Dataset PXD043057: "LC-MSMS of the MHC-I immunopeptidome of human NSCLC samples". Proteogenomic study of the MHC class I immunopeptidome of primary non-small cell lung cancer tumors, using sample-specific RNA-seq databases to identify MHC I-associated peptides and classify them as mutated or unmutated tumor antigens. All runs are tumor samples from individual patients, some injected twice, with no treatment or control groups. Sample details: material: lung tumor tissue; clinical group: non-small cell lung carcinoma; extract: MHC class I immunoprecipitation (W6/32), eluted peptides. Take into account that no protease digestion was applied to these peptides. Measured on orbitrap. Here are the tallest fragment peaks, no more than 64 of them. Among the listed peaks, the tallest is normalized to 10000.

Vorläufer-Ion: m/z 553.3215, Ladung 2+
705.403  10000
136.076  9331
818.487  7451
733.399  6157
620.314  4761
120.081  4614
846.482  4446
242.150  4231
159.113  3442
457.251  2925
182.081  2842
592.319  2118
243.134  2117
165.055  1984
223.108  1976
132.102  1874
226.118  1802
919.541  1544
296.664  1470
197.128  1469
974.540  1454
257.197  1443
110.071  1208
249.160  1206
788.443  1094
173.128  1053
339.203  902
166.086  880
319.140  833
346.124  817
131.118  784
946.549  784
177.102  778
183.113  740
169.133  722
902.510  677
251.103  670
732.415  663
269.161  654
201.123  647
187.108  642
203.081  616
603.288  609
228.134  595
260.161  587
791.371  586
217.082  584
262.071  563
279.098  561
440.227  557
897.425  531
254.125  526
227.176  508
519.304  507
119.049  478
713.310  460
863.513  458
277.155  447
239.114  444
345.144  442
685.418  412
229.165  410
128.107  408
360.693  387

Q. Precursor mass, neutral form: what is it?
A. 1104.628 Da, calculated as (m/z − 1.00728) × 2.

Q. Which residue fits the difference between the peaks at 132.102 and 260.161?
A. Spacing 128.059 -> glutamine (Q), residue mass 128.059.

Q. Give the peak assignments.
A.
m/z 132.102: y1
m/z 136.076: immonium Y
m/z 159.113: a2
m/z 187.108: b2
m/z 242.150: y2-18
m/z 243.134: y2-17
m/z 260.161: y2
m/z 440.227: b4-17
m/z 457.251: b4
m/z 592.319: a5
m/z 603.288: b5-17
m/z 620.314: b5
m/z 705.403: a6
m/z 733.399: b6
m/z 818.487: a7
m/z 846.482: b7
m/z 902.510: y7-17
m/z 919.541: y7
m/z 946.549: a8
m/z 974.540: b8

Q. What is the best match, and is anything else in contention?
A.
* SVNRYILQL [99%]

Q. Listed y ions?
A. y1, y2 and y7.

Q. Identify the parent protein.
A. E3 ubiquitin-protein ligase UBR4 (UBR4, Q5T4S7), residues 3791 to 3799.